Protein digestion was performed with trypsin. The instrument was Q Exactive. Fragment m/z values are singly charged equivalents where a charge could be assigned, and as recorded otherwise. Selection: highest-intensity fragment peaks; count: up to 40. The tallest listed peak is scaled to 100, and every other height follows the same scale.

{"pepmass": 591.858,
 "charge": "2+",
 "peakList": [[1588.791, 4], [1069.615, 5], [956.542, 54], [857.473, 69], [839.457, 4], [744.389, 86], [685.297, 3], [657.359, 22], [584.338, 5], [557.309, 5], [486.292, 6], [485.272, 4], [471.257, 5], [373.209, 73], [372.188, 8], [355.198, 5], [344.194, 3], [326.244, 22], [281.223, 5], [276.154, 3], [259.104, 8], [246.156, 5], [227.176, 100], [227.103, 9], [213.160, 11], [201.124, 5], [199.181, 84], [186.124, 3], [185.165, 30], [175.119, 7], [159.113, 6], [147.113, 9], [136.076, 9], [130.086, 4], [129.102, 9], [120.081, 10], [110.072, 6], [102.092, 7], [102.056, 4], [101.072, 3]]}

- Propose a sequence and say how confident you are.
  1. LLVISGNLPEK [0.99]

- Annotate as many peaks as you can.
  102.056: E immonium
129.102: y(1)-H2O
130.086: y(1)-NH3
147.113: y(1)
185.165: int(LV-CO)
199.181: a(2)
201.124: int(IS)
213.160: int(LV)
227.103: int(PE)
227.176: b(2)
259.104: int(SGN)
276.154: y(2)
326.244: b(3)
355.198: y(3)-H2O
372.188: int(ISGN)
373.209: y(3)
486.292: y(4)
657.359: y(6)
744.389: y(7)
839.457: y(8)-H2O
857.473: y(8)
956.542: y(9)

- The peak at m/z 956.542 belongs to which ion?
  The ion y(9) gives the peak at m/z 956.542; it corresponds to the last 9 residues (VISGNLPEK), charge 1+.

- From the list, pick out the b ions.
  b2 and b3.

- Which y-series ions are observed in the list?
  y1, y2, y3, y4, y6, y7, y8 and y9.

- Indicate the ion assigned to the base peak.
  The ion b(2) accounts for m/z 227.176: the first 2 residues (LL), charge 1+.